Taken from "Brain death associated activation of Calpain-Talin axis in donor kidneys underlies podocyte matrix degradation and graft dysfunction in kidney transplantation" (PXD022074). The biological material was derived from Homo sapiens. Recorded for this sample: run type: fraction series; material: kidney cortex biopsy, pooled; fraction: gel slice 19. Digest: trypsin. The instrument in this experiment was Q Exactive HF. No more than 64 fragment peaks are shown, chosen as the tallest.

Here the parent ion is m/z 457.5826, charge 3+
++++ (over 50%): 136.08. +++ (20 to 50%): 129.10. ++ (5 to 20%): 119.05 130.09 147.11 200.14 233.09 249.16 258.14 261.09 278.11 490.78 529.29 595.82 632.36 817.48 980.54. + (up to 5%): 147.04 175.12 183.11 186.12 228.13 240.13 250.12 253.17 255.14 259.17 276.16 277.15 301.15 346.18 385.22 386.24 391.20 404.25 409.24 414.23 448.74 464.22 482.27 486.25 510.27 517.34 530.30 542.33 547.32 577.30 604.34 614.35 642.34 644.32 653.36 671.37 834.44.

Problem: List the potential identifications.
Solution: YNLYGKDIKEK
P(correct): 99%

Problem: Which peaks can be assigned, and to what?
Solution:
136.08 Y immonium
129.10 y1-H2O
200.14 internal NL-CO
817.48 y7
278.11 b2
490.78 y8^2
147.11 y1
249.16 internal LY-CO
980.54 y8
258.14 y2-H2O
595.82 y10-NH3^2
632.36 y5
130.09 y1-NH3
261.09 b2-NH3
404.25 y3
517.34 y4
276.16 y2
547.32 y9^2
228.13 internal NL
259.17 y4^2
604.34 y10^2
464.22 internal YGKD
186.12 internal GK
414.23 internal GKDI
409.24 y7^2
301.15 internal GKD
386.24 y3-H2O
391.20 b3
250.12 a2
614.35 y5-H2O
277.15 internal LY
486.25 internal DIKE

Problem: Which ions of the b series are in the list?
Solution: b2 and b3.

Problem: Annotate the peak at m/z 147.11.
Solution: Peak at m/z 147.11, assigned y1: the last residue (K), charge 1+.